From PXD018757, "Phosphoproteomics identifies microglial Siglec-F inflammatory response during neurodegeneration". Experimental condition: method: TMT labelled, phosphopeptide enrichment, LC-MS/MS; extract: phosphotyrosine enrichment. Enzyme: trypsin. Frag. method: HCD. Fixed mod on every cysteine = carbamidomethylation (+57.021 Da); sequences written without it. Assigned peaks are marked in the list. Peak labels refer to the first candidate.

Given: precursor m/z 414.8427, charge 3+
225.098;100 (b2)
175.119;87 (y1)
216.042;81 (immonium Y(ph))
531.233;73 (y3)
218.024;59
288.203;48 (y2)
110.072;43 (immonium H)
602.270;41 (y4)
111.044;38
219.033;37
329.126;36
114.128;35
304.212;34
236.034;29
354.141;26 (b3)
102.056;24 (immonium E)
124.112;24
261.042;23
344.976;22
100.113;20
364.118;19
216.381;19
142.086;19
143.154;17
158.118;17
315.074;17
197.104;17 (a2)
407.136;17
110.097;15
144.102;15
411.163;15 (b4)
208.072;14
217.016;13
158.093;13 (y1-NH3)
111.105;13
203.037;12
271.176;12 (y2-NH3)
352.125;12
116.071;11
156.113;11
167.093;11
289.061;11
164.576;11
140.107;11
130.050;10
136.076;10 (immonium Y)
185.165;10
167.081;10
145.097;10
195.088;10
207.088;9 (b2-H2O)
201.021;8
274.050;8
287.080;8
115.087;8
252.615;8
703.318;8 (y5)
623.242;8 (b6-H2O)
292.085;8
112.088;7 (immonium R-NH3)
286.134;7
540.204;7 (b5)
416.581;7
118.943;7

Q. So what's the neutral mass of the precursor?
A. From (m/z − 1.00728) × 3 we get 1241.506 Da.

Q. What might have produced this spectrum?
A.
1. SHEGETAY[Phospho]IR	99%

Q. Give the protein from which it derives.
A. Serine/arginine-rich splicing factor 1 (Srsf1, Q6PDM2), residues 182 to 191.

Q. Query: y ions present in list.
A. y1, y2, y3, y4 and y5.

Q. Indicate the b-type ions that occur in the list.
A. b2, b3, b4 and b5.

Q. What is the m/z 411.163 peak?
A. The ion b4 gives the peak at m/z 411.163; it corresponds to the first 4 residues (SHEG), charge 1+.